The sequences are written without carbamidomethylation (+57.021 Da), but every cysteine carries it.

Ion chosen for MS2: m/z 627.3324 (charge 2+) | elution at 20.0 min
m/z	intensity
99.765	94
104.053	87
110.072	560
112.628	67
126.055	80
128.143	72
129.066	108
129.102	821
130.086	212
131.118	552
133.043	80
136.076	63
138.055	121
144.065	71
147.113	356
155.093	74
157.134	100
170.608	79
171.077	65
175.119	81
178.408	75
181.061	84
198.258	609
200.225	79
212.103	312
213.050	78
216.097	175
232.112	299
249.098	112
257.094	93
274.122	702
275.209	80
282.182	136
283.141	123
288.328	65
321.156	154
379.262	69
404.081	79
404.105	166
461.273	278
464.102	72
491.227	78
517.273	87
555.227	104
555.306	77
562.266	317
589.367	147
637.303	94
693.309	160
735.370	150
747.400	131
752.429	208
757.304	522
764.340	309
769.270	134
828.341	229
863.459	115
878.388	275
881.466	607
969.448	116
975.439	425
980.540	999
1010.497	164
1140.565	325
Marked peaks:
- 129.102: y1-H2O
- 130.086: y1-NH3
- 133.043: immonium C(cam)
- 136.076: immonium Y
- 147.113: y1
- 274.122: b2
- 275.209: y2
- 461.273: y4
- 589.367: y5
- 752.429: y6
- 863.459: y7-H2O
- 881.466: y7
- 980.540: y8
- 1140.565: y9
Candidate: ICVEYKGEKK (prob. 0.99)
Molecular formula: C55H92N14O17S | Calculated monoisotopic mass: 1252.6486 Da | Error: +1.3 ppm | Intensity explained: 37%

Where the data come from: Sample source (organism): Schistosoma mansoni. Conditions of this sample: material: esophageal fragment; time: adult, 45 days after mouse infection. Digestion enzyme: trypsin.